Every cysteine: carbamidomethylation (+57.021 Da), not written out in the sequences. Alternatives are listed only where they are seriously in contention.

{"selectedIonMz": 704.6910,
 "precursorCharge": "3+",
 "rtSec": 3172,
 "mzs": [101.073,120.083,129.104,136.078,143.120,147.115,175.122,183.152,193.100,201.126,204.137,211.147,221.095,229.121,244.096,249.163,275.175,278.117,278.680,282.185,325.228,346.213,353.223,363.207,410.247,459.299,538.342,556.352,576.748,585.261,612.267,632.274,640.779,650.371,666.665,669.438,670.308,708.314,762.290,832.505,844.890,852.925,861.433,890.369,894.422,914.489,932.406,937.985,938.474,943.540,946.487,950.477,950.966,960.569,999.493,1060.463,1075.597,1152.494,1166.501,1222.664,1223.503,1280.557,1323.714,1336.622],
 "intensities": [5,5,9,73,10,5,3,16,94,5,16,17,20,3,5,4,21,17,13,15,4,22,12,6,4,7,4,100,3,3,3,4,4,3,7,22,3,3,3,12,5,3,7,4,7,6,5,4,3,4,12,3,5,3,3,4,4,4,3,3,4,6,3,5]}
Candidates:
  GYGIM(ox)NHTFDQYLPLAAGK (prob. 99%)
Modifications: oxidation on M5; Molecular formula: C96H142N24O28S; Error: +17.3 ppm; Matched intensity: 83%; Backbone bonds with an ion: 15 of 18; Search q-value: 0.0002; Protein: Large ribosomal subunit assembly factor BipA (typA, A0AAW9JUU0); Location: 465-483; Neutral mass: 2111.051 Da; Stretches of unproven order: G1-Y2, M5-H7
Peak assignments: 147.115 -> y1 | 204.137 -> y2 | 275.175 -> y3 | 346.213 -> y4 | 459.299 -> y5 | 556.352 -> y6 | 278.680 -> y6++ | 669.438 -> y7 | 832.505 -> y8 | 960.569 -> y9 | 1075.597 -> y10 | 1222.664 -> y11 | 1323.714 -> y12 | 861.433 -> y15++ | 946.487 -> y17++ | 221.095 -> b2 | 278.117 -> b3 | 1152.494 -> b10 | 576.748 -> b10++ | 1280.557 -> b11 | 640.779 -> b11++ | 129.104 -> y1-H2O | 943.540 -> y9-NH3 | 852.925 -> y15-NH3++ | 914.489 -> y17-CH4SO++ | 632.274 -> b11-NH3++ | 193.100 -> a2 | 183.152 -> int LP-CO | 211.147 -> int LP | 244.096 -> int DQ | 282.185 -> int PLA | 353.223 -> int PLAA | 410.247 -> int PLAAG | 101.073 -> immonium Q | 120.083 -> immonium F | 136.078 -> immonium Y

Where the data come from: Experimental condition: material: bacterial cells; medium: meat simulation medium; time: exponential growth phase. Digest: trypsin. MS instrument: Q Exactive HF-X | fragmentation: HCD.